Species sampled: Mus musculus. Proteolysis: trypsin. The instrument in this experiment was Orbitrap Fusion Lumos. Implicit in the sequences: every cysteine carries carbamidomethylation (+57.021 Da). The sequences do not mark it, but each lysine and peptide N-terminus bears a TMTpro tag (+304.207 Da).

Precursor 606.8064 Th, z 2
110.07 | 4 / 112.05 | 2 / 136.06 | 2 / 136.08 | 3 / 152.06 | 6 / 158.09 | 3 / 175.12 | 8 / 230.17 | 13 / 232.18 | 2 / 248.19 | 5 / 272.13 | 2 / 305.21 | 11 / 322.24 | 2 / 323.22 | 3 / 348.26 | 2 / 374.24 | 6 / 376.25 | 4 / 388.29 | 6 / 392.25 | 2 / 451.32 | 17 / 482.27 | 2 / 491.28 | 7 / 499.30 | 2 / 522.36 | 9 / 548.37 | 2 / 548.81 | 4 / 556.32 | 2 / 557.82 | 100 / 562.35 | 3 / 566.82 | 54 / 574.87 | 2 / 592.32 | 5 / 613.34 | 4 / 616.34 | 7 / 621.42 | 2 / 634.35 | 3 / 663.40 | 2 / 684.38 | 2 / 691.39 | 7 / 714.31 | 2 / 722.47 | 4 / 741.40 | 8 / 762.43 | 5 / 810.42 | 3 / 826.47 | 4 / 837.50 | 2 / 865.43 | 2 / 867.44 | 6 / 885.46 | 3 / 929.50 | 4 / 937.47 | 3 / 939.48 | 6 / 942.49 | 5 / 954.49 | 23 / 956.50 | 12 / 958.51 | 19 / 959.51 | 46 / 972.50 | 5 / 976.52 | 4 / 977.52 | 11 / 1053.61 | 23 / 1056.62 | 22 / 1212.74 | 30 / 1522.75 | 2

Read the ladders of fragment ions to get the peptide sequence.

Precursor m/z = 606.8064, charge = 2+, neutral mass = 1211.598 Da.

y ladder, read from the C-terminal end, beginning with water plus a proton (19.018):
y1 175.12: +156.10 = R
y? 499.30: +324.18 = unidentified residues
y? 556.32: +57.02 = G
y? 613.34: +57.02 = G
y? 684.38: +71.04 = A
y? 741.40: +57.02 = G
Between the last y ion and the whole peptide (MH+): 471.21 = S(+79.97) with the terminal +304.21

So far the sequence reads S(ph)GAGG{324.18}R, with masses in place of the unread parts.

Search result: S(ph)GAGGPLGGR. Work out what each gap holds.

324.18 = PLGG (calculated 324.180)
Peptide mass: 1211.598 Da (calculated).

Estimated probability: 99%
Peak identities: y1+ (175.12); y5+ (499.30); y6+ (556.32); y7+ (613.34); y8+ (684.38); y9+ (741.40); b5+ (714.31); y1-NH3+ (158.09); y3-NH3+ (272.13); y5-NH3+ (482.27); b5-H3PO4+ (616.34); b7-H3PO4+ (826.47); precursor-H3PO4++ (557.82); intact tag (305.21)